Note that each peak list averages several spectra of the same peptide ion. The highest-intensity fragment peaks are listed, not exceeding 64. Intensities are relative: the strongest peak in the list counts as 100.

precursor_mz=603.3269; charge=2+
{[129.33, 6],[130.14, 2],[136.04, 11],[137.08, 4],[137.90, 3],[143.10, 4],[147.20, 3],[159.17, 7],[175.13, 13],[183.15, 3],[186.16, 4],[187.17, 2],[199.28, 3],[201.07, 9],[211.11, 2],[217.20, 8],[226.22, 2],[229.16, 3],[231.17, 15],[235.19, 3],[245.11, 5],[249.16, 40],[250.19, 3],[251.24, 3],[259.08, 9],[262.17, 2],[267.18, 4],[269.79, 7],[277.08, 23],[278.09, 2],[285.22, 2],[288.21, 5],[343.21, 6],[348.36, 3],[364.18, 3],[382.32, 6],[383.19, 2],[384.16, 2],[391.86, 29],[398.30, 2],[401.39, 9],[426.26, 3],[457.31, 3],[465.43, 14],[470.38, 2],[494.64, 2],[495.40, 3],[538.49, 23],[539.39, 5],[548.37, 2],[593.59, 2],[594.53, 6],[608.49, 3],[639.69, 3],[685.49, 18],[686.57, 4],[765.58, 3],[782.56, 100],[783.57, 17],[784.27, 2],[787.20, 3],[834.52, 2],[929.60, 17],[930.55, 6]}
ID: EFFPFHLLR, near certain, 99%
Formula: C61H84N14O12; Monoisotopic mass: 1204.6393 Da; Explained intensity: 66%; Bonds covered: 7 of 8; Order taken from the database: E1-F2
Peaks accounted for: [(782.56, "y6"), (249.16, "a2"), (391.86, "y6^2"), (538.49, "y4"), (277.08, "b2"), (685.49, "y5"), (929.60, "y7"), (783.57, "y6+i"), (465.43, "y7^2"), (175.13, "y1"), (401.39, "y3"), (259.08, "b2-H2O"), (269.79, "y4^2"), (930.55, "y7+i"), (288.21, "y2"), (539.39, "y4+i"), (686.57, "y5+i"), (765.58, "y6-NH3")]

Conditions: Organism of origin: Zea mays. The fragmentation method was HCD. Fragments were measured at unit resolution, so match them within 0.5 m/z.